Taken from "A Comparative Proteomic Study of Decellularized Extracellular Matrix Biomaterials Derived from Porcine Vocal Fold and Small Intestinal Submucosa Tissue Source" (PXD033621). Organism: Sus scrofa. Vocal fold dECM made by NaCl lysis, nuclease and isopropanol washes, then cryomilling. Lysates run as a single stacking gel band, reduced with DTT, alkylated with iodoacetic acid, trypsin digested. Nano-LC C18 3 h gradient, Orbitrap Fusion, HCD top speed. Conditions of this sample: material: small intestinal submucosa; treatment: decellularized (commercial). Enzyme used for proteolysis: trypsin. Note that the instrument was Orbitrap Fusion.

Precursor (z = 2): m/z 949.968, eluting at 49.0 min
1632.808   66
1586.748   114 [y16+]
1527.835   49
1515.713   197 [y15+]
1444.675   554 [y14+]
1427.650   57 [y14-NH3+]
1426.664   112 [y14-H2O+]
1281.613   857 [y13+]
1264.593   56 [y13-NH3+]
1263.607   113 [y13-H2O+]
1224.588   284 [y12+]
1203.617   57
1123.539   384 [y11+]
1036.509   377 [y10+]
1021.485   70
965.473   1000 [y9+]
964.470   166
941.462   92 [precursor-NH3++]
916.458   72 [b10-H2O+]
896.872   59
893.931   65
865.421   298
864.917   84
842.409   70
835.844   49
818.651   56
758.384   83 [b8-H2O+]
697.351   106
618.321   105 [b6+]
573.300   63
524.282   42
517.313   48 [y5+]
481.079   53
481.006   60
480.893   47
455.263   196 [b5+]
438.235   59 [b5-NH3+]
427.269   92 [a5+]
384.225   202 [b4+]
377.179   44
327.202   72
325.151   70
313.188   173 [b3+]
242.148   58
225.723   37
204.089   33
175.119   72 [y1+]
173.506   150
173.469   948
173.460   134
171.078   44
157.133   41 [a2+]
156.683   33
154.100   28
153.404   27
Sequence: ALQAAYGTSAP(+15.99)SM(+15.99)TSAALR
Confidence: 70%
Other contenders: another sequence or form (30%)
Observed mass: 1897.921 Da